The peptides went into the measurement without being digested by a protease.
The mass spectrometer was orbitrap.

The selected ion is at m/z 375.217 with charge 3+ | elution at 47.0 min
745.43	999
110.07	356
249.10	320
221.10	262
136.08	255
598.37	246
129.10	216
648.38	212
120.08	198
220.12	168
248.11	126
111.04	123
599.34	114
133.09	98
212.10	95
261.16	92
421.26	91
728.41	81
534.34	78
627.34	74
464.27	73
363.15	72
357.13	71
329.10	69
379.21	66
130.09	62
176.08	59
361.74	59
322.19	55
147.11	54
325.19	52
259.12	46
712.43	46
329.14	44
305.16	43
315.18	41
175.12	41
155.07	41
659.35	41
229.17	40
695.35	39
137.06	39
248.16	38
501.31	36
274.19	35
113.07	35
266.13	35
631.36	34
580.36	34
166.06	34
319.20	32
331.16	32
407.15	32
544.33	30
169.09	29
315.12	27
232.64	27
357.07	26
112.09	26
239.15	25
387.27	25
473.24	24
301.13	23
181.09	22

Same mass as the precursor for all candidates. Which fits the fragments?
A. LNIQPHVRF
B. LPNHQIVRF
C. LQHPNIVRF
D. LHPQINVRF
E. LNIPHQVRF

C, LQHPNIVRF. The number of matched b and y ions is 2 for A, 4 for B, 6 for C, 3 for D and 2 for E.

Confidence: 0.99
Marked peaks: y6 745.43 | imm H 110.07 | y5 648.38 | imm F 120.08 | y3 421.26 | y6-NH3 728.41 | y4 534.34 | b3 379.21 | y2 322.19 | int(PNI) 325.19 | y2-NH3 305.16 | y5-NH3 631.36 | int(PNIVR) 580.36 | imm R-NH3 112.09